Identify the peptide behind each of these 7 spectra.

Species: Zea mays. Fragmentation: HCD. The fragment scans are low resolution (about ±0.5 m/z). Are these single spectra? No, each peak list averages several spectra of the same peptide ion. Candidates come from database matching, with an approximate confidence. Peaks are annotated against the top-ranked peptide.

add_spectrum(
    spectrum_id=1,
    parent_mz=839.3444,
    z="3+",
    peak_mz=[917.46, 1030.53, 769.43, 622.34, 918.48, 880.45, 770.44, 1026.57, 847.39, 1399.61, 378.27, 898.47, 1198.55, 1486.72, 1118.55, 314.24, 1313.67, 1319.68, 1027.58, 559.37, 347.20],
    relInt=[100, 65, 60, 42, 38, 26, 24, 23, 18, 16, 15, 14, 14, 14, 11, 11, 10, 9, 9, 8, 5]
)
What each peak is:
| m/z | ion |
|---|---|
| 559.37 | b10^2 |
| 622.34 | y5 |
| 769.43 | y6 |
| 770.44 | y6+i |
| 880.45 | y7-NH3 |
| 917.46 | b8 |
| 918.48 | b8+i |
| 1026.57 | y8 |
| 1027.58 | y8+i |
| 1030.53 | b9 |
| 1319.68 | b12 |
| 1399.61 | y12 |
| 1486.72 | y13 |
Peptide call: KPSEDC[Carbamidomethyl]EALSSDGNEQFDDMNK
Reliability: probable
Competing matches: -
PTMs: carbamidomethylation on C6

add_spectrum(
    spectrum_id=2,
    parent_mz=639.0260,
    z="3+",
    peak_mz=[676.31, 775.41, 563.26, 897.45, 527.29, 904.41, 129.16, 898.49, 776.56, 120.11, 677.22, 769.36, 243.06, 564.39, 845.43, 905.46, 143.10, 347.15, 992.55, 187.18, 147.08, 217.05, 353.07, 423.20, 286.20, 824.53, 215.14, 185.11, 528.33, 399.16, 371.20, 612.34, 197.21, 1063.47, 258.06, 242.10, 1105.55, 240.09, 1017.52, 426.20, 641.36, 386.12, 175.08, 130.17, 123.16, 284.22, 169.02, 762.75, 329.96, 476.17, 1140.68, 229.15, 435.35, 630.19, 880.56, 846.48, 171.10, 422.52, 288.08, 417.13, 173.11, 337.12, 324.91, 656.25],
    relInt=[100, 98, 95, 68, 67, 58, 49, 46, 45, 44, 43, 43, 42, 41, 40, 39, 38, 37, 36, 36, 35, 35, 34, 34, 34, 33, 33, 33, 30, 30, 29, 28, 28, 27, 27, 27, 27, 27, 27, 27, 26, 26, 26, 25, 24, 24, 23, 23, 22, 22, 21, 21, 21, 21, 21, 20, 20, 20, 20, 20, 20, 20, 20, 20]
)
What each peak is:
| m/z | ion |
|---|---|
| 129.16 | y1-H2O |
| 147.08 | y1 |
| 242.10 | b2 |
| 258.06 | y2-H2O |
| 347.15 | y3 |
| 476.17 | y4 |
| 527.29 | b5 |
| 528.33 | b5+i |
| 563.26 | y5 |
| 564.39 | y5+i |
| 676.31 | y6 |
| 677.22 | y6+i |
| 769.36 | b7 |
| 775.41 | y7 |
| 776.56 | y7+i |
| 904.41 | y8 |
| 905.46 | y8+i |
| 1017.52 | y9 |
| 1140.68 | b10 |
Peptide call: KLTALLEQ[Deamidated]LEVISEAEK
Reliability: secure
Competing matches: -
PTMs: deamidation on Q8

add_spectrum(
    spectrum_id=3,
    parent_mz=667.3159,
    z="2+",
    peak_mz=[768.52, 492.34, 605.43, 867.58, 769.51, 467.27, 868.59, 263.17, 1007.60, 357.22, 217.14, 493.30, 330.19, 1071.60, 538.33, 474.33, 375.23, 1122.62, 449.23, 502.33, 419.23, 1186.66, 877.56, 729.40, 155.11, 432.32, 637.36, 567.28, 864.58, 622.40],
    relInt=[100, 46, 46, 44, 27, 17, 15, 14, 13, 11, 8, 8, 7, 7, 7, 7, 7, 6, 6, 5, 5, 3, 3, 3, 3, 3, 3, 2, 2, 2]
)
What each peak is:
| m/z | ion |
|---|---|
| 263.17 | b2 |
| 449.23 | b4-H2O |
| 467.27 | b4 |
| 474.33 | y4-H2O |
| 492.34 | y4 |
| 493.30 | y4+i |
| 538.33 | a5 |
| 605.43 | y5 |
| 729.40 | b6 |
| 768.52 | y6 |
| 769.51 | y6+i |
| 867.58 | y7 |
| 868.59 | y7+i |
| 1071.60 | y9 |
| 1186.66 | y10 |
Peptide call: FDGM[Oxidation]VYLYPGR
Reliability: secure
Competing matches: -
PTMs: oxidation on M4

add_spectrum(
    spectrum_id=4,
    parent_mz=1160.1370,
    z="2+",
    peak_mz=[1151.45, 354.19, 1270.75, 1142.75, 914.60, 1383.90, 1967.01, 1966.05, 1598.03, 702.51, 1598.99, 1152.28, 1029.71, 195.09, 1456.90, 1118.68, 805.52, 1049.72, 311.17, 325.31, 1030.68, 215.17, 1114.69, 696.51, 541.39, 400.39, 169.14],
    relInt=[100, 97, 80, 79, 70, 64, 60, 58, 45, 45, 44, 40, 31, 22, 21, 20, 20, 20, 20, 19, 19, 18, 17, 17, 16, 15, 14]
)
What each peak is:
| m/z | ion |
|---|---|
| 354.19 | b3 |
| 702.51 | y7 |
| 805.52 | b8-H2O |
| 914.60 | y9 |
| 1029.71 | y10 |
| 1030.68 | y10+i |
| 1049.72 | b10 |
| 1151.45 | precursor-H2O^2 |
| 1270.75 | y12 |
| 1383.90 | y13 |
| 1598.03 | y15 |
| 1598.99 | y15+i |
| 1966.05 | y19 |
| 1967.01 | y19+i |
Peptide call: HTDPGTITLLLQDLVGGLQATR
Reliability: probable
Competing matches: -
PTMs: none

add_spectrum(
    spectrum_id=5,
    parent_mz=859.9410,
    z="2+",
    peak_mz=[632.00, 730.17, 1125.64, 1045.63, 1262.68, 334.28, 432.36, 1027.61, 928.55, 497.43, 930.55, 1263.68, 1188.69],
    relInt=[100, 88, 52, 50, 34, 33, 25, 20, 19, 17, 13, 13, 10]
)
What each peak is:
| m/z | ion |
|---|---|
| 432.36 | y4 |
| 632.00 | y11^2 |
| 730.17 | y13^2 |
| 928.55 | b8-NH3 |
| 1125.64 | y10 |
| 1188.69 | b10 |
| 1262.68 | y11 |
| 1263.68 | y11+i |
Peptide call: FIPVHYTSENVVEGK
Reliability: probable
Competing matches: -
PTMs: none

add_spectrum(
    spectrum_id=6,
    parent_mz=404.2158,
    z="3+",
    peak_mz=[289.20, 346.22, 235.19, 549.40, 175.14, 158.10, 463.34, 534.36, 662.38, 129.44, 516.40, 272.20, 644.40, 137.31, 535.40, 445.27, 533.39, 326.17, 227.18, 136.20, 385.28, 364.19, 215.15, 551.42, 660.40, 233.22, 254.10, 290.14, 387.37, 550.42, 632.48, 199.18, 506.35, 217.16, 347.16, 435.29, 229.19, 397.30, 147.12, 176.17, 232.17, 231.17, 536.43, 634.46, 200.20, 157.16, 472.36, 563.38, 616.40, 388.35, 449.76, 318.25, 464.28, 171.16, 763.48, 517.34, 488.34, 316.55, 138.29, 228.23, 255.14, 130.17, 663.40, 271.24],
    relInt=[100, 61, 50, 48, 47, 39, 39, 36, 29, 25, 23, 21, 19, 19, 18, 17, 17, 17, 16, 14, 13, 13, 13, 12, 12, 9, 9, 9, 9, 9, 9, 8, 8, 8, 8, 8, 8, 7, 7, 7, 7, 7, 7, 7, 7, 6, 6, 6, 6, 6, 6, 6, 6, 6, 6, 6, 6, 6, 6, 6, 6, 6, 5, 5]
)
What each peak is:
| m/z | ion |
|---|---|
| 157.16 | y1-H2O |
| 158.10 | y1-NH3 |
| 175.14 | y1 |
| 215.15 | y2-NH3 |
| 217.16 | b2-H2O |
| 232.17 | y2 |
| 235.19 | b2 |
| 271.24 | y3-H2O |
| 272.20 | y3-NH3 |
| 289.20 | y3 |
| 346.22 | b3-H2O |
| 364.19 | b3 |
| 385.28 | y4-NH3 |
| 435.29 | a4 |
| 445.27 | b4-H2O |
| 463.34 | b4 |
| 464.28 | b4+i |
| 534.36 | b5 |
| 549.40 | y5 |
| 550.42 | y5+i |
| 644.40 | b6-H2O |
| 660.40 | y6-NH3 |
| 662.38 | b6 |
| 663.40 | b6+i |
Peptide call: HPEVAQFLGGR
Reliability: secure
Competing matches: -
PTMs: none

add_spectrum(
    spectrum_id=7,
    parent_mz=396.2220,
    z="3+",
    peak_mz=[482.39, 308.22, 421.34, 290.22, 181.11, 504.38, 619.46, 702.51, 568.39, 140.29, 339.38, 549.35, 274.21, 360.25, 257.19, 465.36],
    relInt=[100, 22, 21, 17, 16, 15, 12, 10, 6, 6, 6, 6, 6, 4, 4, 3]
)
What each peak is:
| m/z | ion |
|---|---|
| 181.11 | a2 |
| 290.22 | b3-H2O |
| 308.22 | b3 |
| 421.34 | b4 |
| 465.36 | y4-NH3 |
| 482.39 | y4 |
| 568.39 | b5 |
| 619.46 | y5 |
Peptide call: HAVIM[Oxidation]HPLPR
Reliability: probable
Competing matches: -
PTMs: oxidation on M5